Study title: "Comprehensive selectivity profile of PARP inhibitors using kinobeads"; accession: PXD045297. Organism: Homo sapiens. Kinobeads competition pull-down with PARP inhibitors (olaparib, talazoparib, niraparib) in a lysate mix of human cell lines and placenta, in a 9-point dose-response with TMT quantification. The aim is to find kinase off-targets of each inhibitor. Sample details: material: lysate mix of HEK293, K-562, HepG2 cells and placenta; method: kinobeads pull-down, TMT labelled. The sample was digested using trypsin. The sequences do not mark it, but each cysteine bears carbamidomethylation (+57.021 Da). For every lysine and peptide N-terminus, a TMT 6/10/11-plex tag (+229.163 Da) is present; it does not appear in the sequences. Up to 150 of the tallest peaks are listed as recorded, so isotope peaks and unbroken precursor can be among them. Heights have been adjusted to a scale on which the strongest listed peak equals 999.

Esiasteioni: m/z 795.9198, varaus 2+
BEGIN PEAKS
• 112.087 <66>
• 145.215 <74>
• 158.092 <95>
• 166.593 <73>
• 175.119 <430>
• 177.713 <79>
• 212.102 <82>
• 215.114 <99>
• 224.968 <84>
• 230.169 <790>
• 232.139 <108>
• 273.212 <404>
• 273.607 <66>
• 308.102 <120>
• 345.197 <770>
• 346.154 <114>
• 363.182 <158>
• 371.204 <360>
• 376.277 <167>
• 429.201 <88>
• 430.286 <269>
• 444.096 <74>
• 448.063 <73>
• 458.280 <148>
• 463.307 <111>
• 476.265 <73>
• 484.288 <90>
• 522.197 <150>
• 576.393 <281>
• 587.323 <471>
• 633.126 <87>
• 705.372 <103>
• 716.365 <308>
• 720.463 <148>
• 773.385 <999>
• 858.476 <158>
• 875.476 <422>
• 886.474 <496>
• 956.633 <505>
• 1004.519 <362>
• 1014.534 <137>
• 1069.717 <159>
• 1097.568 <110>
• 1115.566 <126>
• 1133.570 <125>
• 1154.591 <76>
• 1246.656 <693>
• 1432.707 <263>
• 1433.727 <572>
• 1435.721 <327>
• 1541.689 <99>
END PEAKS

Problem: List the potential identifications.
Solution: DLEEGIQTLMGR 99%

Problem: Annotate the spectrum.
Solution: 112.087 (immonium R-17), 158.092 (y1-17), 175.119 (y1), 215.114 (y2-17), 230.169 (tag ion), 232.139 (y2), 345.197 (b1), 346.154 (y3-17), 363.182 (y3), 429.201 (LEEG internal), 430.286 (a2), 458.280 (b2), 476.265 (y4), 587.323 (b3), 705.372 (y6), 716.365 (b4), 773.385 (b5), 858.476 (a6), 875.476 (y8), 886.474 (b6), 1004.519 (y9), 1014.534 (b7), 1097.568 (b8-18), 1115.566 (b8), 1133.570 (y10), 1246.656 (y11)

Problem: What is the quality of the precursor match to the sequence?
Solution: The theoretical value, m/z 795.9216, yields a relative error of -2.2 ppm.

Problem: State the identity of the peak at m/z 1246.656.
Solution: Ion y11 is the peak at m/z 1246.656: the last 11 residues (LEEGIQTLMGR), charge 1+.